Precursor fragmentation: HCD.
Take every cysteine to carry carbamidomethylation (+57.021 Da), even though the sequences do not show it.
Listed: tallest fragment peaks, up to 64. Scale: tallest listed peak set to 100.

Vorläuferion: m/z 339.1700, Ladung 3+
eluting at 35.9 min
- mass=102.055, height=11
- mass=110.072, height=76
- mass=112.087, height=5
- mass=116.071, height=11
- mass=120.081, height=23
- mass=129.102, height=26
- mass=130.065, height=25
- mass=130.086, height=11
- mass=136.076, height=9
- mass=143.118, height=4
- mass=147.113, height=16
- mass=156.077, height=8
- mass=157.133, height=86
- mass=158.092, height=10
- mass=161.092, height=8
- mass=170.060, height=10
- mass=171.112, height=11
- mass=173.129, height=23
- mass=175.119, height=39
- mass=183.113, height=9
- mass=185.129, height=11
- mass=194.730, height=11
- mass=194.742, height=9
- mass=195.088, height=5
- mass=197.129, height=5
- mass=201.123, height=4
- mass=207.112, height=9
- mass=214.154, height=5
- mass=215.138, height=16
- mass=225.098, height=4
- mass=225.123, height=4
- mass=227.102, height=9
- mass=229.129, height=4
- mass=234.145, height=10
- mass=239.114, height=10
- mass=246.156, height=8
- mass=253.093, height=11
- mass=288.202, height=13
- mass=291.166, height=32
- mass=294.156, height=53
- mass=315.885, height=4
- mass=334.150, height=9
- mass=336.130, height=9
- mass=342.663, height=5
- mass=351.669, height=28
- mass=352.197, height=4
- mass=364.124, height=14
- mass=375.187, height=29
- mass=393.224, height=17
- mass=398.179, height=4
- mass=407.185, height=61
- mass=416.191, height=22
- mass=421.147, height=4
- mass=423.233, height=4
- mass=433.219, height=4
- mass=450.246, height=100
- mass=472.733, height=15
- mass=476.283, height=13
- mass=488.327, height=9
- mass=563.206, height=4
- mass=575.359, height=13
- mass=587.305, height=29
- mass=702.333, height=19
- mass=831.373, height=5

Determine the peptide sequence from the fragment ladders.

Converting the precursor at m/z 339.1700 (3+) to neutral mass gives 1014.488 Da.

y series | from C-terminus | start H2O + H+ (19.018):
y1 175.119: +156.101 = R
y2 246.156: +71.037 = A
y3 393.224: +147.068 = F
y4 450.246: +57.022 = G
y5 587.305: +137.059 = H
y6 702.333: +115.028 = a mass that would fit D
y7 831.373: +129.040 = E
From the final y ion to the full peptide (MH+): 184.12 = maybe A + L/I; order not shown

Together the steps give {184.12}E{115.028}HGFAR, with each open stretch written as its mass.

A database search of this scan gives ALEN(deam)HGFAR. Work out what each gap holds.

The gap of 184.12 is AL, calculated 184.121.
The gap of 115.028 is N(deam), calculated 115.027.
Peptide mass: 1014.488 Da (calculated).

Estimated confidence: very strong, 99%
Fragment assignments: 450.246 is y(4); 157.133 is a(2); 110.072 is immonium H; 407.185 is y(7)-H2O^2+; 294.156 is y(5)^2+; 175.119 is y(1); 587.305 is y(5); 351.669 is y(6)^2+; 120.081 is immonium F; 416.191 is y(7)^2+; 702.333 is y(6); 393.224 is y(3); 472.733 is y(8)^2+; 102.055 is immonium E; 185.129 is b(2); 253.093 is N(deam)H internal; 158.092 is y(1)-NH3; 246.156 is y(2); 112.087 is immonium R-NH3; 831.373 is y(7); 195.088 is HG internal; 225.098 is N(deam)H-CO internal; 229.129 is y(2)-NH3; 433.219 is y(4)-NH3